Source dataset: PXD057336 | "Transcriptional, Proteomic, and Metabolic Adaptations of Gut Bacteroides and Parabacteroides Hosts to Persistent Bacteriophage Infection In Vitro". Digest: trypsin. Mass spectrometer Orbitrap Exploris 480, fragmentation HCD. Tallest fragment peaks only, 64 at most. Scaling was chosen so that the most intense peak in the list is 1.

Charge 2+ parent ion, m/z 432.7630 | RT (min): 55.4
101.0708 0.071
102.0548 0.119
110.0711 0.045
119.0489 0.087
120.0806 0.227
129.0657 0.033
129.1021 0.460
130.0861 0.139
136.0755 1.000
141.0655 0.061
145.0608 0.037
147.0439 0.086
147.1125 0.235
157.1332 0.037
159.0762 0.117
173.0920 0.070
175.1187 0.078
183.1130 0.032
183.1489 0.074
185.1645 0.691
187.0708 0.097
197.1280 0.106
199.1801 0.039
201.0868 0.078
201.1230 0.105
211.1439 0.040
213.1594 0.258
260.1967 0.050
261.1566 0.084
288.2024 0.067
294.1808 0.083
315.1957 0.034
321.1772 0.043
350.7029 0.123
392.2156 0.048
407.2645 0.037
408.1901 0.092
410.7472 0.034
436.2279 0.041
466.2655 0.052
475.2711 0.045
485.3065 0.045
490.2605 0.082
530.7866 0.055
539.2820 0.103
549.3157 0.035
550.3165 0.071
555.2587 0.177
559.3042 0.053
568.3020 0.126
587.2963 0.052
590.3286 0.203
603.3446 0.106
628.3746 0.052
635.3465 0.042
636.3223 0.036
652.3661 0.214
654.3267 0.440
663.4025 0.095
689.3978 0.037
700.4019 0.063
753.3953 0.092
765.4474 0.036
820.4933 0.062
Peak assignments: y(1) at 147.11; y(3) at 321.18; y(4) at 392.22; y(5) at 539.28; y(6) at 652.37; y(7) at 765.45; b(2) at 213.16; y(1)-H2O at 129.10; y(1)-NH3 at 130.09; b(7)-H2O at 700.40; a(2) at 185.16; imm F at 120.08
Assignment: VIIFASSK [99%]
PTMs: none
Mass error: -0.2 ppm
Share of listed intensity explained: 33%
Bond coverage: 6 of 7
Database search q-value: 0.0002
Further peaks fit a co-eluting peptide: LVVFM(ox)NK (2+), giving y(2) at 261.16; y(3) at 408.19; y(4) at 555.26; y(5) at 654.33; y(6) at 753.40